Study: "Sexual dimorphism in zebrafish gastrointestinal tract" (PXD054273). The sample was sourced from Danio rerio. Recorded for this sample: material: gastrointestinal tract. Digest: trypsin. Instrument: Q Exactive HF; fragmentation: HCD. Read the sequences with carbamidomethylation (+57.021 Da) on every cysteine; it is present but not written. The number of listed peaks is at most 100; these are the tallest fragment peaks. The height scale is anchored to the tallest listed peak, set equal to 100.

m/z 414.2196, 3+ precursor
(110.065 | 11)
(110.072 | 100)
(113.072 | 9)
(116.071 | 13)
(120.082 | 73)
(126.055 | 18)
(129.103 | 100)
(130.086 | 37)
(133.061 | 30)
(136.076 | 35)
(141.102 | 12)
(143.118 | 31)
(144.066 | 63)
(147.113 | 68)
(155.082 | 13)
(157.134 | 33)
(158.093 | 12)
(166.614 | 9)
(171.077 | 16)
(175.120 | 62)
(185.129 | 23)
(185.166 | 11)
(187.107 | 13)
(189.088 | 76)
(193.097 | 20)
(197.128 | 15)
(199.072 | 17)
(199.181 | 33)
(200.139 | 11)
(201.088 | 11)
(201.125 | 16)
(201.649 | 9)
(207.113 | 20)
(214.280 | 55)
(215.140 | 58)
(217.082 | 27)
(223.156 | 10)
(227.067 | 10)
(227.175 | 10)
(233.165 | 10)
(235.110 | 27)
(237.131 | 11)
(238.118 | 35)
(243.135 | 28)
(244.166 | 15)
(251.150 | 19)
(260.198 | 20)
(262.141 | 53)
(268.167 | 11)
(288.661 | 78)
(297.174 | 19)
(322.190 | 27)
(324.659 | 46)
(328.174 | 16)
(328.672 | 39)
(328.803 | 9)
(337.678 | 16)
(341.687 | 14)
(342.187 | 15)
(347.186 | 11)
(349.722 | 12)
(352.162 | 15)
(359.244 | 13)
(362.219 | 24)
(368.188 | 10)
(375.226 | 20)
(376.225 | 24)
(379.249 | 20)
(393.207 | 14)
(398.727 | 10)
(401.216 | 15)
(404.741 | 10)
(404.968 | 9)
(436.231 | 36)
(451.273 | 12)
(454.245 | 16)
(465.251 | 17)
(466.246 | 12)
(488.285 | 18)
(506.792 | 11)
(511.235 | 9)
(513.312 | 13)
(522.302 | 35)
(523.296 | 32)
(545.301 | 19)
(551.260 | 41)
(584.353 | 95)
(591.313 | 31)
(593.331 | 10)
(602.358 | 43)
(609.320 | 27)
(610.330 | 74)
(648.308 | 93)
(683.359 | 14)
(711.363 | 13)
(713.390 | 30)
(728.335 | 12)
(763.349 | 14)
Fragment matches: 175.120 y1+, 322.190 y2+, 436.231 y3+, 551.260 y4+, 648.308 y5+, 324.659 y5++, 763.349 y6+, 379.249 b3+, 593.331 b5+, 297.174 b5++, 158.093 y1-NH3+, 362.219 b3-NH3+, 288.661 b5-NH3++, 352.162 internal-HVD, 110.072 Imm-H, 120.082 Imm-F
Possible peptides:
1) KLHVDPDNFR | 0.99
Elemental formula: C55H85N17O16; Theoretical neutral mass: 1239.6360 Da; Mass error: +0.8 ppm; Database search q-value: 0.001; Neutral mass: 1239.637 Da; Specificity: one end was not made by the enzyme; Residues whose order the peaks leave open: K1-H3